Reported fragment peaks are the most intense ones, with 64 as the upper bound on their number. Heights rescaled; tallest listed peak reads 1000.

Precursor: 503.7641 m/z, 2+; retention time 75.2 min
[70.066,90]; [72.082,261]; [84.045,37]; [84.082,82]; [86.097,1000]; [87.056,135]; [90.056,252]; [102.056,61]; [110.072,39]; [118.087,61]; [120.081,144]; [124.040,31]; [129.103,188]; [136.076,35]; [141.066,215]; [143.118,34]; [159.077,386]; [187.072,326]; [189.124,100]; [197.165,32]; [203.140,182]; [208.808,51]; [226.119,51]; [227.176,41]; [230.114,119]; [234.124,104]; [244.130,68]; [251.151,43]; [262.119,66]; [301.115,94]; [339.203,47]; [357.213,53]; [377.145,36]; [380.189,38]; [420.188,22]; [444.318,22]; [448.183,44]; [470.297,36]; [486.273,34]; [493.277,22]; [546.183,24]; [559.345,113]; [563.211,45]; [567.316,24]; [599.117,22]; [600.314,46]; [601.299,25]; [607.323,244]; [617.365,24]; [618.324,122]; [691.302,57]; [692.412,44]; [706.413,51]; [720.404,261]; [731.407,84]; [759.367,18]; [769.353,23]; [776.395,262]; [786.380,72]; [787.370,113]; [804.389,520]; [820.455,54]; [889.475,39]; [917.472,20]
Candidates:
* GENFDKLLA (almost certain, 99%)
Modified residues: none | Chemical formula: C45H71N11O15 | Error: +0.5 ppm | Explained intensity: 65% | Backbone bonds with an ion: 7 of 8 | Organism: Homo sapiens
Peak annotations: 90.056 y1, 203.140 y2, 444.318 y4, 559.345 y5, 706.413 y6, 820.455 y7, 187.072 b2, 301.115 b3, 448.183 b4, 563.211 b5, 691.302 b6, 804.389 b7, 917.472 b8, 546.183 b5-NH3, 786.380 b7-H2O, 787.370 b7-NH3, 159.077 a2, 420.188 a4, 776.395 a7, 889.475 a8, 227.176 internal-LL, 234.124 internal-NF-CO, 244.130 internal-DK, 262.119 internal-NF, 357.213 internal-DKL, 377.145 internal-NFD, 470.297 internal-DKLL, 84.045 immonium E-H2O, 84.082 immonium K-NH3, 86.097 immonium L/I, 87.056 immonium N, 102.056 immonium E, 120.081 immonium F

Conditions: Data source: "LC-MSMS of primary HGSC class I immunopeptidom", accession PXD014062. Origin (species): Homo sapiens. Conditions of this sample: material: ovarian tumor tissue; clinical group: high-grade serous ovarian carcinoma; extract: MHC class I immunoprecipitated peptides (W6/32). The peptides were analyzed without enzymatic digestion. The instrument was Q Exactive HF.